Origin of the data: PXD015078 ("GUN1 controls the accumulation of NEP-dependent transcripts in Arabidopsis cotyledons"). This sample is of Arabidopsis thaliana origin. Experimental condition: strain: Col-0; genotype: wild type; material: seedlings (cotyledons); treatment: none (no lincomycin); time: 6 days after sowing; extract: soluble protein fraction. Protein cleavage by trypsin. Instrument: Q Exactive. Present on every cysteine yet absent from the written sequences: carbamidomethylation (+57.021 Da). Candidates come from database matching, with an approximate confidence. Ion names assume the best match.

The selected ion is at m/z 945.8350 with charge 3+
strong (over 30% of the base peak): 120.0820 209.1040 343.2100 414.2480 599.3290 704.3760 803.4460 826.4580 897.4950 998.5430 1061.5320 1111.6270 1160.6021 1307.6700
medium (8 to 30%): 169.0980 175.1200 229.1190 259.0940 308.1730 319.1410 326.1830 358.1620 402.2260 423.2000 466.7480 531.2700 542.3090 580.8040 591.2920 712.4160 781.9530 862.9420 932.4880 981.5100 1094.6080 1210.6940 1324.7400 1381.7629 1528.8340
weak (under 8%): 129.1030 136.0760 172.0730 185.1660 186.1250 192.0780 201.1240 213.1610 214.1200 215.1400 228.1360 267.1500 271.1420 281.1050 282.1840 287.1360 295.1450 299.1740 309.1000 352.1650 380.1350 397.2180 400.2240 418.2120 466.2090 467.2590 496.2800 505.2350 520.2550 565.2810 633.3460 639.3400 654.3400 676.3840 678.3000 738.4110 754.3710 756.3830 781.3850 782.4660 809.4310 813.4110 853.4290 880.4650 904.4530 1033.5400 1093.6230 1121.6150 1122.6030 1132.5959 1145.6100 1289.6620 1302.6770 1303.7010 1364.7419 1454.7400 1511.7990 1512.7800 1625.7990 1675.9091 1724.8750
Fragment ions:
y1 175.1200
y3 343.2100
y4 414.2480
y5 542.3090
y6 599.3290
y7 712.4160
y8 826.4580
y9 897.4950
y10 998.5430
y11 1111.6270
y12 1210.6940
y13 1324.7400
y14 1381.7629
y15 1528.8340
y16 1675.9091
b2 209.1040
b3 308.1730
b4 423.2000
b5 520.2550
b6 591.2920
b7 704.3760
b8 803.4460
b8^2+ 402.2260
b9 932.4880
b9^2+ 466.7480
b10 1061.5320
b10^2+ 531.2700
b11 1160.6021
b11^2+ 580.8040
b12 1307.6700
b12^2+ 654.3400
b13 1454.7400
b14^2+ 756.3830
b15 1625.7990
b15^2+ 813.4110
b16 1724.8750
b16^2+ 862.9420
y3-17 326.1830
y4-17 397.2180
y8-17 809.4310
y9-17 880.4650
y10-17 981.5100
y11-18 1093.6230
y11-17 1094.6080
y14-17 1364.7419
y15-17 1511.7990
b12-18 1289.6620
a7 676.3840
a10 1033.5400
internal PA 169.0980
internal GN 172.0730
internal LV-28 185.1660
internal NV-28 186.1250
internal VE-28 201.1240
internal LV 213.1610
internal NV 214.1200
internal LT 215.1400
internal NL 228.1360
internal VE 229.1190
internal EE 259.0940
internal FF-28 267.1500
internal GNV 271.1420
internal PAL 282.1840
internal TAN 287.1360
internal FF 295.1450
internal ANL 299.1740
internal FGN 319.1410
internal HVD 352.1650
internal VEE 358.1620
internal LTAN 400.2240
internal FGNV 418.2120
internal FFGN 466.2090
internal EEVF 505.2350
internal PALVEE 639.3400
F immonium 120.0820
Likeliest peptide: AHVDPALVEEVFFGNVLTANLGQAPAR, 0.99
Mass error: +4.1 ppm | Explained intensity: 91% | Cleavages seen: 24 of 26 | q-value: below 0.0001 | Precursor neutral mass: 2834.483 Da